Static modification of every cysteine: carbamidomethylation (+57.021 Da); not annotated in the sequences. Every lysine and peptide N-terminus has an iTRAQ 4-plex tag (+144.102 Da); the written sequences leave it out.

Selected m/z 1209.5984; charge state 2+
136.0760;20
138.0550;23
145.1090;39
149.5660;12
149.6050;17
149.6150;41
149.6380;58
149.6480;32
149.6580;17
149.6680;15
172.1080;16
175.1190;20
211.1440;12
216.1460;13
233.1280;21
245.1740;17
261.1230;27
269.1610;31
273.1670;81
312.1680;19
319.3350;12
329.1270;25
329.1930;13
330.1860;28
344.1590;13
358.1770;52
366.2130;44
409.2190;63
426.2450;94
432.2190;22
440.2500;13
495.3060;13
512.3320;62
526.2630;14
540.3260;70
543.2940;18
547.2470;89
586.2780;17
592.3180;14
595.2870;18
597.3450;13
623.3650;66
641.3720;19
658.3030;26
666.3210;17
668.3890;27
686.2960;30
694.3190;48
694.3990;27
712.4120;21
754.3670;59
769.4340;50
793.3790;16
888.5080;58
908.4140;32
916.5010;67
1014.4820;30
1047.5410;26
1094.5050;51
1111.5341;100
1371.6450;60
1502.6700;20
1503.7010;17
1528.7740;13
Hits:
* QGPLTAGFMPYPPYPACPPGR, 99%
Calculated monoisotopic mass: 2417.1782 Da
Mass error: +1.7 ppm
Bond coverage: 15 of 20
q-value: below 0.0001
From protein: Ciliary microtubule inner protein 2A (Cimip2a, Q9D4K5)
Organism: Mus musculus
Marked peaks: 136.08 -> imm(Y), 145.11 -> whole tag, 175.12 -> y1, 211.14 -> int PL, 233.13 -> int PY-CO, 245.17 -> a1, 261.12 -> int PY, 273.17 -> b1, 312.17 -> y3-NH3, 329.13 -> int PAC, 329.19 -> y3, 330.19 -> b2, 358.18 -> int PYP, 409.22 -> y4-NH3, 426.25 -> y4, 440.25 -> int PLTAG, 512.33 -> a4, 526.26 -> int PPYPA, 540.33 -> b4, 586.28 -> y5, 623.37 -> b5-H2O, 641.37 -> b5, 686.30 -> int PPYPAC, 694.40 -> b6-H2O, 712.41 -> b6, 754.37 -> y7, 769.43 -> b7, 888.51 -> a8, 916.50 -> b8, 1014.48 -> y9, 1047.54 -> b9, 1094.51 -> y10-NH3, 1111.53 -> y10, 1371.65 -> y12

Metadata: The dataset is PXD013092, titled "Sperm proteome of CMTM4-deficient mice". The sample under study is from Mus musculus. Experimental condition: material: sperm; itraq mix: Cmtm4 knockout and wild type. Protease used: trypsin. Spectra were acquired on Q Exactive.